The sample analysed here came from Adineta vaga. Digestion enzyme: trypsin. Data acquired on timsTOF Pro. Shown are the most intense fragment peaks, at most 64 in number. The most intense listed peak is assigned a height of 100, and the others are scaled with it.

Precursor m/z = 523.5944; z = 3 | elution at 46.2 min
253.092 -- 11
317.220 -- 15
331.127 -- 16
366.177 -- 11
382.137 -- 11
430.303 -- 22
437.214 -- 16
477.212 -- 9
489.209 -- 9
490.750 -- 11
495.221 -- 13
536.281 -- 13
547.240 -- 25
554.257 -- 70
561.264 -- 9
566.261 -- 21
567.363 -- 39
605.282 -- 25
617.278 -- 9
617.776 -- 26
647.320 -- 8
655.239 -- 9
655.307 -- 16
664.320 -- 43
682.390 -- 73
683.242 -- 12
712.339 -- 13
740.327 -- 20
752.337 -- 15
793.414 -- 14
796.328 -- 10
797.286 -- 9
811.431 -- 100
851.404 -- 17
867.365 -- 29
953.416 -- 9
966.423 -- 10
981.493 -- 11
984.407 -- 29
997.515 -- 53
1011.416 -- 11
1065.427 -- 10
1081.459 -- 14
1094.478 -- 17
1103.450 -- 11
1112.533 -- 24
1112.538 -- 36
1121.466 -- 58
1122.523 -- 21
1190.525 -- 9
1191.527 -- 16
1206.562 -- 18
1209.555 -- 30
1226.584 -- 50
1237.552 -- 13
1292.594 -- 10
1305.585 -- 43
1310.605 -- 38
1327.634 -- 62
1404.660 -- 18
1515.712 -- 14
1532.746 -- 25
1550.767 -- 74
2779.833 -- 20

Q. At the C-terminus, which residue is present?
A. Lysine, K.

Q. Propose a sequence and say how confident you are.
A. QLTNDWEDHLAVK (99%)

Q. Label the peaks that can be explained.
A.
317.220,y(3)
430.303,y(4)
567.363,y(5)
682.390,y(6)
811.431,y(7)
997.515,y(8)
1112.538,y(9)
1226.584,y(10)
1327.634,y(11)
664.320,y(11)++
490.750,y(8)-NH3++
1209.555,y(10)-NH3
605.282,y(10)-NH3++
1310.605,y(11)-NH3
554.257,b(5)-H2O
984.407,b(8)-H2O
1121.466,b(9)-H2O
617.776,b(10)-H2O++
1305.585,b(11)-H2O
1404.660,b(12)-H2O
253.092,DH internal
331.127,TND internal
366.177,DHL internal
382.137,EDH internal
437.214,DHLA internal
495.221,EDHL internal

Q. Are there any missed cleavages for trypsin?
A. Missed cleavages: none.

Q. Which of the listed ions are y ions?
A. y3, y4, y5, y6, y7, y8, y9, y10 and y11.

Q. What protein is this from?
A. Hsp82 (B3G402), residues 309 to 321; the same sequence is also encoded elsewhere (other genes: 11).

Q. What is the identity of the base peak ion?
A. The peak at m/z 811.431 is assigned to y(7), which represents the last 7 residues (EDHLAVK), charge 1+.